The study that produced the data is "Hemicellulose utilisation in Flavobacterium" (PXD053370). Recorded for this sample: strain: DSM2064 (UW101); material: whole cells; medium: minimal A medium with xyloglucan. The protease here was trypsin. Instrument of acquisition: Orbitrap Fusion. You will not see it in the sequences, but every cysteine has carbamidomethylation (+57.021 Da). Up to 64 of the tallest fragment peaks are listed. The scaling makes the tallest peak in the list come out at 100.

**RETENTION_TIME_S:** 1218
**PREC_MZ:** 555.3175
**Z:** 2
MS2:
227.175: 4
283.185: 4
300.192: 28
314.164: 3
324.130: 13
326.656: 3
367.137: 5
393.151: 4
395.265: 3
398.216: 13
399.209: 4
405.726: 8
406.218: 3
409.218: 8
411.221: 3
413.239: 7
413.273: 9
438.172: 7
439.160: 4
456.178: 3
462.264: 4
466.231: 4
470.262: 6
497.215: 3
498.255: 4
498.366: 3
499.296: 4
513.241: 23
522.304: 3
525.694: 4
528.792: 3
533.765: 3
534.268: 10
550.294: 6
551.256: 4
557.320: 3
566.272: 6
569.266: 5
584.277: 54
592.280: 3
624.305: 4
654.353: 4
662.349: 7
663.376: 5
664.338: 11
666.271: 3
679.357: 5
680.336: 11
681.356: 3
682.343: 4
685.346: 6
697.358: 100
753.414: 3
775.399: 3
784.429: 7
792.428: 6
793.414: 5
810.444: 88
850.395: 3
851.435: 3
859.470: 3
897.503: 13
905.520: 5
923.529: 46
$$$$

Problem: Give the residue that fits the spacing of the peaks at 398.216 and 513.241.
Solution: A difference of 115.025 is observed; it matches aspartate (D), residue mass 115.027.

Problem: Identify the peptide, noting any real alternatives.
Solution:
1. SVILLADHNK: 0.99

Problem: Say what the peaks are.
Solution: 227.18 int(IL) | 300.19 b3 | 324.13 int(ADH) | 367.14 int(DHN) | 395.27 b4-H2O | 398.22 y3 | 405.73 y7 2+ | 413.24 int(LLAD) | 413.27 b4 | 438.17 int(ADHN) | 462.26 y8 2+ | 513.24 y4 | 566.27 y5-H2O | 584.28 y5 | 679.36 y6-H2O | 680.34 y6-NH3 | 697.36 y6 | 792.43 y7-H2O | 793.41 y7-NH3 | 810.44 y7 | 905.52 y8-H2O | 923.53 y8

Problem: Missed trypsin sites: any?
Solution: None present.

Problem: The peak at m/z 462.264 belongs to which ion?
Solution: The peak at m/z 462.264 belongs to y8 2+, i.e. the last 8 residues (ILLADHNK), charge 2+.

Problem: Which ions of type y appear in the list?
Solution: y3, y4, y5, y6, y7 and y8.